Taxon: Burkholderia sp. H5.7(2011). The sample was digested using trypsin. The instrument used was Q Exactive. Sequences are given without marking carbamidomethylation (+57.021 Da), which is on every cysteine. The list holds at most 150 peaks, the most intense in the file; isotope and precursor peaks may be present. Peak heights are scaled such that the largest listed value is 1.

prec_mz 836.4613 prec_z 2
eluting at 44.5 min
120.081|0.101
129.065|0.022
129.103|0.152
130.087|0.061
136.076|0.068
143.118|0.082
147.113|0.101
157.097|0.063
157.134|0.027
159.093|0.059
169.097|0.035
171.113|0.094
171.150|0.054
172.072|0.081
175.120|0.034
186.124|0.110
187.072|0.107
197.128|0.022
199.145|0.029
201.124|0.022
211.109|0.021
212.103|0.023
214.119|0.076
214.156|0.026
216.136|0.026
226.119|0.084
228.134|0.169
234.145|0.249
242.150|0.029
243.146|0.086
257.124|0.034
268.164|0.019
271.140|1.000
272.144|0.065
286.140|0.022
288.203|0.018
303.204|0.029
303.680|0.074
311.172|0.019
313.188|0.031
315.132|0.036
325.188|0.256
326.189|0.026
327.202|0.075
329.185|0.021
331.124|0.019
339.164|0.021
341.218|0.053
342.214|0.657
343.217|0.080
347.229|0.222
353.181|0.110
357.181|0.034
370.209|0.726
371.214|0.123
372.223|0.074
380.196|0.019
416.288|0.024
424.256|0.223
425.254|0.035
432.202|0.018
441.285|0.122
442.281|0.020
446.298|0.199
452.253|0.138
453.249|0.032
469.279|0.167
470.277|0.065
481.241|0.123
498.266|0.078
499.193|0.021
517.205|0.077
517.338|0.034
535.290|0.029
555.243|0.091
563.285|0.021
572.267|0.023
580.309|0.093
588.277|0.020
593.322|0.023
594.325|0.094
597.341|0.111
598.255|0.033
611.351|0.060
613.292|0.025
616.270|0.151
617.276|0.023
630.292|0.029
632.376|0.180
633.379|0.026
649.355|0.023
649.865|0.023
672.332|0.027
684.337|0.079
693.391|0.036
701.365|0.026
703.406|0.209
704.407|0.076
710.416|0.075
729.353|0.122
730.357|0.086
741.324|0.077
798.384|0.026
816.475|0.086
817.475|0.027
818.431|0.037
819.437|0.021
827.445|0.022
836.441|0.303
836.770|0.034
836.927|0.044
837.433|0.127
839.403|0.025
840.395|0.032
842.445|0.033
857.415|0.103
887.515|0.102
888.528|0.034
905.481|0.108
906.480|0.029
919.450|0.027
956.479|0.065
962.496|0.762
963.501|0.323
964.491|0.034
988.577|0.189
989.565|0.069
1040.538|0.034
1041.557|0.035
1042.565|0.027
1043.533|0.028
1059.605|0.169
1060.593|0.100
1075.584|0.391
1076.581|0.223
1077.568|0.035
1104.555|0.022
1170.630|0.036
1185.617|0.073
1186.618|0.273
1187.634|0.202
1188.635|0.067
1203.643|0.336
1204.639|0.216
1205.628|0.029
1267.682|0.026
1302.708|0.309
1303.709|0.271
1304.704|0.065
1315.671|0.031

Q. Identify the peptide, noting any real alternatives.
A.
1. VGNVVQIGSDAWVISK (0.99)

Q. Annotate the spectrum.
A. 129.10 -> a2, 130.09 -> y1-NH3, 143.12 -> internal IG-CO, 147.11 -> y1, 157.10 -> b2, 159.09 -> Imm-W, 171.11 -> internal IG, 171.15 -> internal VV-CO, 172.07 -> internal GN, 186.12 -> internal NV-CO, 187.07 -> internal DA, 199.15 -> internal VV, 201.12 -> internal IS, 214.12 -> internal NV, 214.16 -> internal QI-CO, 216.14 -> y2-H2O, 228.13 -> internal VQ, 234.15 -> y2, 242.15 -> internal QI, 243.15 -> a3, 271.14 -> b3, 272.14 -> b3 isotope, 313.19 -> internal NVV, 327.20 -> internal VVQ, 331.12 -> internal GSDA, 341.22 -> internal VQI, 342.21 -> a4, 343.22 -> a4 isotope, 347.23 -> y3, 353.18 -> b4-NH3, 370.21 -> b4, 371.21 -> b4 isotope, 441.29 -> a5, 446.30 -> y4, 452.25 -> b5-NH3, 469.28 -> b5, 470.28 -> internal AWVI, 580.31 -> b6-NH3, 593.32 -> y11-H2O++, 597.34 -> b6, 632.38 -> y5, 633.38 -> y5 isotope, 693.39 -> b7-NH3, 703.41 -> y6, 704.41 -> y6 isotope, 710.42 -> b7, 818.43 -> y7, 819.44 -> y7 isotope, 827.45 -> prec-H2O++, 905.48 -> y8, 906.48 -> y8 isotope, 962.50 -> y9, 963.50 -> y9 isotope, 1040.54 -> b11, 1075.58 -> y10, 1076.58 -> y10 isotope, 1185.62 -> y11-H2O, 1186.62 -> y11-NH3, 1203.64 -> y11, 1204.64 -> y11 isotope, 1302.71 -> y12, 1303.71 -> y12 isotope, 1304.70 -> y12 2nd isotope

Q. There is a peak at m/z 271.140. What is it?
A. The m/z 271.140 peak is b3, meaning the first 3 residues (VGN), charge 1+.

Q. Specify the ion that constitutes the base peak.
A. m/z 271.140 is b3: the first 3 residues (VGN), charge 1+.

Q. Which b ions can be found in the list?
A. b2, b3, b4, b5, b6, b7 and b11.